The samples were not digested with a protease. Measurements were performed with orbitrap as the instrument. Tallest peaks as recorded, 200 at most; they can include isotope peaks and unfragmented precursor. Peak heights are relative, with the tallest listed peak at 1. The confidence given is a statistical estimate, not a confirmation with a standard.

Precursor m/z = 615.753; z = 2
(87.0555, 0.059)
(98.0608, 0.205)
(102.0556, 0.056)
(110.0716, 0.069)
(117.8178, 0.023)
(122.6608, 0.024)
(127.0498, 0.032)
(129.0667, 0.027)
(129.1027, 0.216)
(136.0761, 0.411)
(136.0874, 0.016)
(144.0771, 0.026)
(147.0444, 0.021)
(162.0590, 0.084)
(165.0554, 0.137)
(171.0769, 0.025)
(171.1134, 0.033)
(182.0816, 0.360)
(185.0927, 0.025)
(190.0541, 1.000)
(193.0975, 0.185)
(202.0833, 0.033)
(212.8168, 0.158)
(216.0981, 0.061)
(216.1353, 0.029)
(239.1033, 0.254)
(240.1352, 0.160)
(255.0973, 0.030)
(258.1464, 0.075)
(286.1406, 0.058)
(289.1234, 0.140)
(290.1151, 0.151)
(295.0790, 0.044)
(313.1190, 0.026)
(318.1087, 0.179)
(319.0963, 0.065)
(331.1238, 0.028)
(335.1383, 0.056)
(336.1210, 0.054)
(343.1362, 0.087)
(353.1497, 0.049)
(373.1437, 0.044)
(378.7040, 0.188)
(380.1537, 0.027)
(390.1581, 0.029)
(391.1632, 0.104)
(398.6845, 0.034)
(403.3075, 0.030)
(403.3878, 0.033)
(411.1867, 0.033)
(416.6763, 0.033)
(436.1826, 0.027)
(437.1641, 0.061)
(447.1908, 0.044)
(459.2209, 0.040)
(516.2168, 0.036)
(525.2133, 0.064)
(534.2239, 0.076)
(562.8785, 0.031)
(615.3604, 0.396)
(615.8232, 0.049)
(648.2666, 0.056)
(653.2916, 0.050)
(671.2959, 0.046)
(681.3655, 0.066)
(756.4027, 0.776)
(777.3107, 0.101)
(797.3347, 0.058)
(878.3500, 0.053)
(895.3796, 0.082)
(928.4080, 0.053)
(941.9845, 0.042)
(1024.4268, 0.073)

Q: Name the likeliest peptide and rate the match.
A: [+42.0106]-M[+15.9949]EKSNETNGY [very strong, 99%]

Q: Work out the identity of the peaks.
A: 190.05 (b1), 136.08 (imm Y), 182.08 (y1), 239.10 (y2), 240.14 (internal EK-18), 777.31 (b6), 162.06 (a1), 895.38 (y8-17), 534.22 (b4), 258.15 (internal EK), 1024.43 (y9-17), 319.10 (b2), 525.21 (b9^2+), 216.10 (internal TN), 437.16 (y4-17), 87.06 (imm N), 335.14 (y3-18), 648.27 (b5), 102.06 (imm E), 336.12 (y3-17), 928.41 (b8-64), 878.35 (b7), 353.15 (y3), 447.19 (b3), 459.22 (internal EKSN), 516.22 (b4-18), 202.08 (internal SN), 255.10 (b2-64), 216.14 (internal KS), 331.12 (internal SNE), 436.18 (y4-18), 380.15 (b6-18^2+)

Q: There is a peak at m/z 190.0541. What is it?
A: The ion observed at m/z 190.0541 is b1. It represents the first residue (M), charge 1+.